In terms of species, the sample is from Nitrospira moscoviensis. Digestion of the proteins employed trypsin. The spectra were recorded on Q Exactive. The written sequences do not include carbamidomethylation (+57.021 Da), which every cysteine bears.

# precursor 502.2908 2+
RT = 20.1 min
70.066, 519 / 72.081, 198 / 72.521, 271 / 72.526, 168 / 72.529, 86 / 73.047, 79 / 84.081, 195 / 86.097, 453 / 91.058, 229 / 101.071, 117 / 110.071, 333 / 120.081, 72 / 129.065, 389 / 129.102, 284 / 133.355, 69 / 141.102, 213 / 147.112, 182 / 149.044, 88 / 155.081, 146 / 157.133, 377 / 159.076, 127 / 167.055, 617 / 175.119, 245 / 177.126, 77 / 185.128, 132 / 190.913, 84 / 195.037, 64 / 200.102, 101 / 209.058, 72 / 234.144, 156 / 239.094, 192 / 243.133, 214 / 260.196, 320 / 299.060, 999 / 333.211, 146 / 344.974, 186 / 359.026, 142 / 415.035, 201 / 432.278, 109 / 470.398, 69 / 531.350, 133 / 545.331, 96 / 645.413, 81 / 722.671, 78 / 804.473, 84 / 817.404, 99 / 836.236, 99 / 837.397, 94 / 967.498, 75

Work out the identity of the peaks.
147.112: y1 +K; 234.144: y2 +S; 333.211: y3 +V; 432.278: y4 +V; 531.350: y5 +V; 804.473: y8 +SSV; 129.065: b2 +AG; 200.102: b3 +A; 129.102: y1-H2O; 101.071: a2; 72.081: V immonium; 84.081: K-NH3 immonium

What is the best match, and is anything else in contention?
1. AGASSVVVVSK 0.99